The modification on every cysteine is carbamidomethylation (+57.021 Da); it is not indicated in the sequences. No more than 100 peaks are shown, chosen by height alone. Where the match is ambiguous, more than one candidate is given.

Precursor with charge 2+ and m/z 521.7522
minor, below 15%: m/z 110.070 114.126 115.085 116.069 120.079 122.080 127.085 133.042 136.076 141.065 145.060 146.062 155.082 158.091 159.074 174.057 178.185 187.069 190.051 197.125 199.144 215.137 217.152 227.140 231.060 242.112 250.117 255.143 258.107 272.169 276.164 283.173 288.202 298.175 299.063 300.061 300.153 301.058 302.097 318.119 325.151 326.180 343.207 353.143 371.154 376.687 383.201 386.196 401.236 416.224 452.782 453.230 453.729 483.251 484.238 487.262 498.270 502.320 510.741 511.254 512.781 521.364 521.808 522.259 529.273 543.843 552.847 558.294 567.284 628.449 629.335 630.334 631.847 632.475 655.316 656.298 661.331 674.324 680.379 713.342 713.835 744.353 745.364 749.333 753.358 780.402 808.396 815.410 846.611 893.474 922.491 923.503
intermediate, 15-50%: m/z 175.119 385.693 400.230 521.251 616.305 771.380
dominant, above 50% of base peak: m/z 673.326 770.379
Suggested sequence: (+42.01)-MVPGSEGPAR (99%)
Mods: acetylation on the N-terminus | Elemental formula: C43H71N13O15S | Theoretical neutral mass: 1041.4913 Da | Mass error: -1.4 ppm | Bonds covered: 8 of 9 | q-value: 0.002 | Organism: Mus musculus | Precursor neutral mass: 1041.490 Da
Labelled peaks: 145.06 = internal GS | 146.06 = a1 | 155.08 = internal PG | 158.09 = y1-NH3 | 174.06 = b1 | 175.12 = y1 | 242.11 = internal PGS | 326.18 = y3-NH3 | 343.21 = y3 | 371.15 = internal PGSE | 376.69 = y8-H2O++ | 383.20 = y4-NH3 | 385.69 = y8++ | 386.20 = y8++ M+1 | 400.23 = y4 | 401.24 = y4 M+1 | 529.27 = y5 | 616.31 = y6 | 655.32 = y7-H2O | 656.30 = y7-NH3 | 673.33 = y7 | 674.32 = y7 M+1 | 753.36 = y8-NH3 | 770.38 = y8 | 771.38 = y8 M+1

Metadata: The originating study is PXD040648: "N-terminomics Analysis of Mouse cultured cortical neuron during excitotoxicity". Species of origin: Mus musculus. The study asks which neuronal proteins are proteolytically processed during glutamate-induced excitotoxicity, using N-terminomics (TAILS) on cultured mouse cortical neurons. Untreated neurons and neurons treated with 100 µM glutamate, with or without 20 µM calpeptin, for 30 or 240 min were differentially dimethyl-labelled and combined 1:1, in three biological replicates. These runs appear to be fractions of a calpeptin plus glutamate, 240 min, replicate 3 mix. Digestion of the proteins employed trypsin. The spectra come from LTQ Orbitrap, and fragmentation was by HCD.